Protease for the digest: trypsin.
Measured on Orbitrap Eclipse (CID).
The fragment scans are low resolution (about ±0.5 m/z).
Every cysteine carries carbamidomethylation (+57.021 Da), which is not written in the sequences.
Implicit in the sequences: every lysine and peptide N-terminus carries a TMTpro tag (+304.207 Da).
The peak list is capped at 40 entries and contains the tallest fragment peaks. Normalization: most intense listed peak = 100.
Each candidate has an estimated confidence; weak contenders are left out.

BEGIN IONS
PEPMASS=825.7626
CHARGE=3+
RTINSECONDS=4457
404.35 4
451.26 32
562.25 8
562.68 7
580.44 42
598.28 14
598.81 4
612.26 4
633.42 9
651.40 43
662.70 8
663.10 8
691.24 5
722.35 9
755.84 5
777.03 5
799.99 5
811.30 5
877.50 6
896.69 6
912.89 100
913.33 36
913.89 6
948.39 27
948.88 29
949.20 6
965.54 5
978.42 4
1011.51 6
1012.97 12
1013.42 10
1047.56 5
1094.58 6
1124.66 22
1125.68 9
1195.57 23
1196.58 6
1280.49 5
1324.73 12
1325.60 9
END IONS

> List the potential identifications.
VSYEIDLAEGEDQAAEK 99%

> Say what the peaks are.
404.35 is b1, 451.26 is y1, 580.44 is y2, 598.28 is b8++, 633.42 is y3-H2O, 651.40 is y3, 663.10 is b9++, 722.35 is y4, 755.84 is b11++, 877.50 is b13++, 896.69 is b5, 912.89 is b14++, 948.88 is b15++, 965.54 is y6, 1011.51 is b6, 1012.97 is b16++, 1094.58 is y7, 1124.66 is b7, 1125.68 is b7 isotope, 1195.57 is b8, 1196.58 is b8 isotope, 1280.49 is y9, 1324.73 is b9, 1325.60 is b9 isotope